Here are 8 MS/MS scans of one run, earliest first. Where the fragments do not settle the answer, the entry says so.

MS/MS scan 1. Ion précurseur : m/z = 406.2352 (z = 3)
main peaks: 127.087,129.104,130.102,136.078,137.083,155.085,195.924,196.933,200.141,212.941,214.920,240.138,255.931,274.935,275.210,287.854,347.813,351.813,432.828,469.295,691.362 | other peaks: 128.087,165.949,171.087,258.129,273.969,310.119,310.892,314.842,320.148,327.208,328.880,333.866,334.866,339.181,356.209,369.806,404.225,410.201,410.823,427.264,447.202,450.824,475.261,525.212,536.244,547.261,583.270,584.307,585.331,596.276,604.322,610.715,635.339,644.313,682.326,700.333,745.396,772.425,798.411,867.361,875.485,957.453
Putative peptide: AKNLVSEAEKK
ID confidence: 90%
Not ruled out: n/a
Formula: C52H93N15O18 | Precursor neutral mass: 1215.684 Da
Ion assignments:
200.141: b2
275.210: y2
427.264: b4
604.322: y5
691.362: y6
772.425: y7-H2O

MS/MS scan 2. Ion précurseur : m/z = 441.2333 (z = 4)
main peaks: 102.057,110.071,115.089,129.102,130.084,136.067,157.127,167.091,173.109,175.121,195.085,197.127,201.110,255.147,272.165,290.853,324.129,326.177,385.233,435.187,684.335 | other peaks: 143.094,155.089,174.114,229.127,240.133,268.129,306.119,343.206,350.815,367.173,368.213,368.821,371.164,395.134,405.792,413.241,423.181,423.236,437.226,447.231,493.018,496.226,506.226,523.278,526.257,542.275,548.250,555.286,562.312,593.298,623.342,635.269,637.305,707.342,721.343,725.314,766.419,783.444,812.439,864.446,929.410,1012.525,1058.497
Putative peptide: IAEGHELSIKEDPAPR
ID confidence: 90%
Not ruled out: n/a
Formula: C76H124N22O26 | Precursor neutral mass: 1760.904 Da
Ion assignments:
110.071: imm(H)
175.121: y1
255.147: y2-NH3
326.177: y3-NH3
343.206: y3
423.236: y4-NH3
555.286: y5
637.305: b6
684.335: y6
812.439: y7
1012.525: y9

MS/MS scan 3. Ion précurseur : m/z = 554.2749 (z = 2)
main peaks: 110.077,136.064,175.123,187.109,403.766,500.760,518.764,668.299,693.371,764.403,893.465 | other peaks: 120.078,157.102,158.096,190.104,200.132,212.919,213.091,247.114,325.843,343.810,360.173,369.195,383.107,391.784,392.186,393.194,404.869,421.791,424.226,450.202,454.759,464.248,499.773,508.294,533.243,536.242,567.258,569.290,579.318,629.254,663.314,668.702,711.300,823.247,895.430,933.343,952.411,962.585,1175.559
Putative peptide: DVEANAVSFR
ID confidence: 99%
Not ruled out: n/a
Formula: C47H74N14O17 | Precursor neutral mass: 1106.535 Da
Ion assignments:
120.078: imm(F)
158.096: y1-NH3
187.109: a2
392.186: y3-NH3
508.294: y4
579.318: y5
693.371: y6
764.403: y7
893.465: y8

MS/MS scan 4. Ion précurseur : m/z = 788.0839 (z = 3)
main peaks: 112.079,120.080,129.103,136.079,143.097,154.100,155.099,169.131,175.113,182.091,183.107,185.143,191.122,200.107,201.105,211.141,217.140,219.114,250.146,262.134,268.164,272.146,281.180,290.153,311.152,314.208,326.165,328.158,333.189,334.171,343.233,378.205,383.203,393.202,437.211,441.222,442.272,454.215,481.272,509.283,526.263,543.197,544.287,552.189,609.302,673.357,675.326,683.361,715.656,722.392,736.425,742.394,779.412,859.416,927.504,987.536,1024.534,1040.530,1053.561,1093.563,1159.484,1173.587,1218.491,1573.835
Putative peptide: QAISLAVNRDEITQTIFEGTR
ID confidence: 60%
Not ruled out: n/a
Precursor neutral mass: 2361.230 Da
Ion assignments:
120.080: imm(F)
182.091: b2-H2O
333.189: y3
609.302: y5
722.392: y6

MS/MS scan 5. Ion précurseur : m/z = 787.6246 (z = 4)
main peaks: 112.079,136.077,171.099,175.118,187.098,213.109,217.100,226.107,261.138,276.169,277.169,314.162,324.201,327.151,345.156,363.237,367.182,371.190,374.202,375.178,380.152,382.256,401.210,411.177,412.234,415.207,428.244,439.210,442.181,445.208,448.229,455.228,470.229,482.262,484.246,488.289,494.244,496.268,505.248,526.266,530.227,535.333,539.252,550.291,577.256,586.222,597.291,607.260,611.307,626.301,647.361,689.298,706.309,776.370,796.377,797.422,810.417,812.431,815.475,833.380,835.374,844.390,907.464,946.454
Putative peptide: AGASENPDLETYSEQSPLGAAILGAQEGDTR
ID confidence: 60%
Not ruled out: n/a
Precursor neutral mass: 3146.469 Da
Ion assignments:
136.077: imm(Y)
175.118: y1
187.098: y3-H2O^2+
276.169: y2
530.227: b6
577.256: y5
833.380: y8
946.454: y9

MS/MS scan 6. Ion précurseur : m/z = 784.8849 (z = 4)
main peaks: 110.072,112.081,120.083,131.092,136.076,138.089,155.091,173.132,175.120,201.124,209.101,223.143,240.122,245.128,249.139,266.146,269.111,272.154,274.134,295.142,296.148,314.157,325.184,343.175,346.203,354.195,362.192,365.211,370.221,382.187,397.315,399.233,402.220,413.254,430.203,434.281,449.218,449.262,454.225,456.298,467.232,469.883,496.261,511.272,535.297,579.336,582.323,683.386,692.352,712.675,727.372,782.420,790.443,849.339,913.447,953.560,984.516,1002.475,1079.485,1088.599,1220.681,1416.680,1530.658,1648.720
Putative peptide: LMHQNSEATTLREGLDNELAMSLYMIR
ID confidence: 60%
Not ruled out: n/a
Precursor neutral mass: 3135.510 Da
Ion assignments:
110.072: imm(H)
136.076: imm(Y)
175.120: y1
245.128: b2
354.195: a3
382.187: b3
399.233: int. LRE
402.220: y3-NH3
782.420: y6
913.447: y7
984.516: y8
1416.680: b25-NH3^2+

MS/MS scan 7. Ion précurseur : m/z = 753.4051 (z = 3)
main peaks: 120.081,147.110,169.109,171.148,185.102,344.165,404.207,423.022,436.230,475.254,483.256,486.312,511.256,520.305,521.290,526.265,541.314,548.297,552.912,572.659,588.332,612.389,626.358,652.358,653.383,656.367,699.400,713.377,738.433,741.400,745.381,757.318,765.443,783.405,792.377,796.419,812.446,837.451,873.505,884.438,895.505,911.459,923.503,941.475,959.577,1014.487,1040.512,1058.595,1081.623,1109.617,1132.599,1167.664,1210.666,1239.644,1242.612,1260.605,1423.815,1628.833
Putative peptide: VVVGDRSPLGEEFATLLAEGAK
ID confidence: 90%
Not ruled out: n/a
Formula: C100H164N26O33 | Precursor neutral mass: 2257.193 Da
Ion assignments:
120.081: imm(F)
147.110: y1
171.148: a2
404.207: y4
475.254: y5
588.332: y6
626.358: b6
713.377: b7
873.505: y9
1109.617: b11
1132.599: y11-NH3

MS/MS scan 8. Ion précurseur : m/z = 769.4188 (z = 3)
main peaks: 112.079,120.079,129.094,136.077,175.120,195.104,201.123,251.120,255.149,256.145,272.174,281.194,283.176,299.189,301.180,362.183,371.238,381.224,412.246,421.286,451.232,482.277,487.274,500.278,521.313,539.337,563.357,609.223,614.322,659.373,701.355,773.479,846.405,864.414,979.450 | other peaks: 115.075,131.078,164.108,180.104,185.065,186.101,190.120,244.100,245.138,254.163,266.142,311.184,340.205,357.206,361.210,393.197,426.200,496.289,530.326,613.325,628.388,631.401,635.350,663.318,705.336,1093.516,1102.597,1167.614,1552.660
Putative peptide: GKLLFVDIGGTLLDYSNEVPR
ID confidence: 90%
Not ruled out: n/a
Formula: C105H168N26O32 | Precursor neutral mass: 2305.235 Da
Ion assignments:
120.079: imm(F)
136.077: imm(Y)
175.120: y1
255.149: y2-NH3
272.174: y2
281.194: b3-H2O
371.238: y3
482.277: y4-H2O
500.278: y4
614.322: y5
701.355: y6
846.405: y7-H2O
864.414: y7
979.450: y8

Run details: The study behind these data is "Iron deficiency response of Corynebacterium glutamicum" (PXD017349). The material is from Corynebacterium glutamicum ATCC 13032. Recorded for this sample: strain: ATCC 13032; genotype: wild type; material: cells; medium: glucose minimal medium; time: late exponential phase; treatment: regular iron; dose: 36 µM iron. Peptides were produced with trypsin as the protease. Instrument of acquisition: TripleTOF 6600.